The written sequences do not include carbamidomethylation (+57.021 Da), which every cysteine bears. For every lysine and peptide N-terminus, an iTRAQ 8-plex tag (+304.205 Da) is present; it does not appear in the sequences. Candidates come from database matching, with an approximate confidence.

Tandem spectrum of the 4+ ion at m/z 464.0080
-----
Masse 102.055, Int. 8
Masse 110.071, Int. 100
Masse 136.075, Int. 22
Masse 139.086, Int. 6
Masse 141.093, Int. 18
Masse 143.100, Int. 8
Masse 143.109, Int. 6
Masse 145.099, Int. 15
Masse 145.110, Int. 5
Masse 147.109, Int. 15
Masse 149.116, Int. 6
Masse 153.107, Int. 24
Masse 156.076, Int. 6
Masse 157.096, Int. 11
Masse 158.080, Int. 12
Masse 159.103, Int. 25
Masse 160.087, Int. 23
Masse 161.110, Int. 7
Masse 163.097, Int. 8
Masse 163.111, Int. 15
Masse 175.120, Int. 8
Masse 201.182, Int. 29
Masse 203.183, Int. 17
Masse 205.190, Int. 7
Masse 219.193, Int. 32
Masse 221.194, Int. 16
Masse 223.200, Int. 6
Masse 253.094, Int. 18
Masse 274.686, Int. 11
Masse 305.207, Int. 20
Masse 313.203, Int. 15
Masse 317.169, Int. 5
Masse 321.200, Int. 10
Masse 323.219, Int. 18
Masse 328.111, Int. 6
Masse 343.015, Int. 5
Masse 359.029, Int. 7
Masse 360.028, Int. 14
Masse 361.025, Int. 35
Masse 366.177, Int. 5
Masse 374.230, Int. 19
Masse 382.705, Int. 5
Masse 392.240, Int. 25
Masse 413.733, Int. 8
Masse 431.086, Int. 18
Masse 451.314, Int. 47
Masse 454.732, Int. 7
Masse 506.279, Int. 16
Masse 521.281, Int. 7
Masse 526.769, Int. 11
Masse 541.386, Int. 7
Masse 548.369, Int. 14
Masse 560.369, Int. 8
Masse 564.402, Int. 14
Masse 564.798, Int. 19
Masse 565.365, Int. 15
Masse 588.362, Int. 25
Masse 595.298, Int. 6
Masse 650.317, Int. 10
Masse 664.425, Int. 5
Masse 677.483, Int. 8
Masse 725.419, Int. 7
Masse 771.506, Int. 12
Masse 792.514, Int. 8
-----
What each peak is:
451.314,y1
565.365,y2
664.425,y3
564.798,y7^2
317.169,y8^4
392.240,b1
588.362,b3
725.419,b4
526.769,b7^2
595.298,b8^2
560.369,a3
328.111,PN[Deamidated]D internal
110.071,Imm-H
Peptide candidates:
1. SPVHPN[Deamidated]DHVNK [95%]
Modified residues: deamidation on N6 | Elemental formula: C67[13C]14H129N23[15N]2O24 | Precursor error: -1.3 ppm | Bonds covered: 7 of 10 | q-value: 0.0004 | From protein: fumarate hydratase (C7M84_014327, A0A3R7MKT2) | Residues: 164-174 | Protein's organism: Penaeus vannamei | Observed mass: 1852.003 Da | Order taken from the database: P2-V3, P5-D7

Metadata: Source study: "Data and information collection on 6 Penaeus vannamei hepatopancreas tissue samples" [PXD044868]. The sample was obtained from Penaeus vannamei. Recorded for this sample: material: hepatopancreas; treatment: white spot syndrome virus infection; time: 12 h post infection. Proteolysis was carried out with trypsin. Mass spectrometer used: Q Exactive HF.